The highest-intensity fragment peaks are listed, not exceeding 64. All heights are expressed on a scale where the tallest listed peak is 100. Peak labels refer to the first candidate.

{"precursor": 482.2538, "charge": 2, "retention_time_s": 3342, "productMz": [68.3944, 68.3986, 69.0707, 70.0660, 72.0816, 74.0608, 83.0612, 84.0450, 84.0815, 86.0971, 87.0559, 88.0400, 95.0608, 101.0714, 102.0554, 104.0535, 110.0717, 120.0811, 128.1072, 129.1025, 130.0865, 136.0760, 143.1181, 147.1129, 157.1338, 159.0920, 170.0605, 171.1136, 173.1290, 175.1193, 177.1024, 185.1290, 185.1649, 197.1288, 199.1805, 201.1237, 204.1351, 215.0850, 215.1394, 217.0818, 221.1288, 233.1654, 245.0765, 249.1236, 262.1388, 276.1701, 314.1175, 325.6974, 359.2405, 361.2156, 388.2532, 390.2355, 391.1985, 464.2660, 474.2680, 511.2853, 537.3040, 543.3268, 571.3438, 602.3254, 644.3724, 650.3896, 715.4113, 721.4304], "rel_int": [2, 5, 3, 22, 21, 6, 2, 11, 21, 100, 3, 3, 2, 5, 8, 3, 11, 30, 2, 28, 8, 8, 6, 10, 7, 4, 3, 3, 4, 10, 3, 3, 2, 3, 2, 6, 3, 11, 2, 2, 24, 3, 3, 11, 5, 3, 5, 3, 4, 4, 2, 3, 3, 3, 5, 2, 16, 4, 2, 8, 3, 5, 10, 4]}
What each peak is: 72.0816 immonium V; 84.0815 immonium K-NH3; 86.0971 immonium L/I; 88.0400 immonium D; 120.0811 immonium F; 129.1025 y1-H2O; 130.0865 y1-NH3; 143.1181 internal VA-CO; 147.1129 y1; 157.1338 internal AI-CO; 171.1136 internal VA; 185.1290 internal AI; 215.0850 a2; 262.1388 y2; 276.1701 internal FK; 314.1175 b3; 325.6974 y5++; 361.2156 y6++; 390.2355 y3; 391.1985 internal FKD; 537.3040 y4; 650.3896 y5; 721.4304 y6
First choice: C(pyrocam)VAIFKDK
Est. probability: 0.75
Other contenders: none of these (confidence 0.25)
Observed mass: 962.493 Da

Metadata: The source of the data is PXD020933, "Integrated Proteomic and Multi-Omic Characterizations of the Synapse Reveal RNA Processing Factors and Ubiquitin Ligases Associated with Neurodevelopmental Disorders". The study covers Homo sapiens and Mus musculus. Experimental condition: strain: hiPSC-derived induced neurons; material: induced neurons; time: 3 weeks; extract: postsynaptic density fraction. For digestion, trypsin was used. How were the spectra acquired? On Q Exactive, using HCD.